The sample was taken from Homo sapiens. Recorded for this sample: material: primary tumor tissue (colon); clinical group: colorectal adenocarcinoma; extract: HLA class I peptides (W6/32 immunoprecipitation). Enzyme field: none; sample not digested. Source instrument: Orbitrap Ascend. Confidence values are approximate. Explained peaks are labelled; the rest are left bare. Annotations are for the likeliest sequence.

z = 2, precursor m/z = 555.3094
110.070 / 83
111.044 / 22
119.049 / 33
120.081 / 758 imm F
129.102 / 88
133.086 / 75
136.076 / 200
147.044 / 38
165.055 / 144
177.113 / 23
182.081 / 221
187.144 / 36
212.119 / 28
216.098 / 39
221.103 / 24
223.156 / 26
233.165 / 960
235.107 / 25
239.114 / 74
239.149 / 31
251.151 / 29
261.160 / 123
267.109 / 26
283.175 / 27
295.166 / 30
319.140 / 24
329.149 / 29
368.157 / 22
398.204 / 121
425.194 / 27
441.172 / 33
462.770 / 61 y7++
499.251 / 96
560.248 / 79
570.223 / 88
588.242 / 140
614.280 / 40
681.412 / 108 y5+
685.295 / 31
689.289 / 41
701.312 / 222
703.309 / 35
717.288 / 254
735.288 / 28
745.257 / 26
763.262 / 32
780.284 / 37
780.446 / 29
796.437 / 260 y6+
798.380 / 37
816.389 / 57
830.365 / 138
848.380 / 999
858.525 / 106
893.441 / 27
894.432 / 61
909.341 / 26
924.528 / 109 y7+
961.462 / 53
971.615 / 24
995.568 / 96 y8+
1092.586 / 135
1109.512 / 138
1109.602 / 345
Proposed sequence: NAKDFFRVL (prob. 98%)
PTMs: none | Theoretical neutral mass: 1108.6029 Da | Error: +1.2 ppm | Matched intensity: 19% | Bonds covered: 4 of 8 | From protein: Nuclear prelamin A recognition factor (NARF, Q9UHQ1) | Order not shown by the fragments: F5-L9